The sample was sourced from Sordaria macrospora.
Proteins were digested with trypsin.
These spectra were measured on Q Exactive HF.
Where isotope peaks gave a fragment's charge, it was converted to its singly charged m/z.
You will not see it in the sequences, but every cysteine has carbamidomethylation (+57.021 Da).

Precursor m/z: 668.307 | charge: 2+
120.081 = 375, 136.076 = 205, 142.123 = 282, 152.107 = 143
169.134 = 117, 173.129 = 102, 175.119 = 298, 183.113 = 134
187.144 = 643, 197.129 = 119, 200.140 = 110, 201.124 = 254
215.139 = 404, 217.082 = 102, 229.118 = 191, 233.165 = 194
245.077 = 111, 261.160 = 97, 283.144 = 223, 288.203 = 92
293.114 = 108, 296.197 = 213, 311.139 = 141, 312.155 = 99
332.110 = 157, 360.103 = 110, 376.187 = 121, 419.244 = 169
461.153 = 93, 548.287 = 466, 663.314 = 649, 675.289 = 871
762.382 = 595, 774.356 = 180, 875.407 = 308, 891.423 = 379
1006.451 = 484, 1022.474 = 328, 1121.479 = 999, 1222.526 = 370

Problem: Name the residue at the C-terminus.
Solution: R, that is, arginine.

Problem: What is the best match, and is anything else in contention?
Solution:
1) LTDDEVDEMIR: high

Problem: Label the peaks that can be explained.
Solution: {"175.119": "y1+", "187.144": "a2+", "197.129": "b2-H2O+", "201.124": "int. EV-CO", "215.139": "b2+", "217.082": "int. TD", "229.118": "int. EV", "245.077": "int. DE", "288.203": "y2+", "312.155": "b3-H2O+", "332.110": "int. TDD", "360.103": "int. DDE", "419.244": "y3+", "461.153": "int. TDDE", "548.287": "y4+", "663.314": "y5+", "762.382": "y6+", "891.423": "y7+", "1006.451": "y8+", "1121.479": "y9+", "1222.526": "y10+"}

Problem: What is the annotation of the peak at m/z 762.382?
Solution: m/z 762.382 is y6+: the last 6 residues (VDEMIR), charge 1+.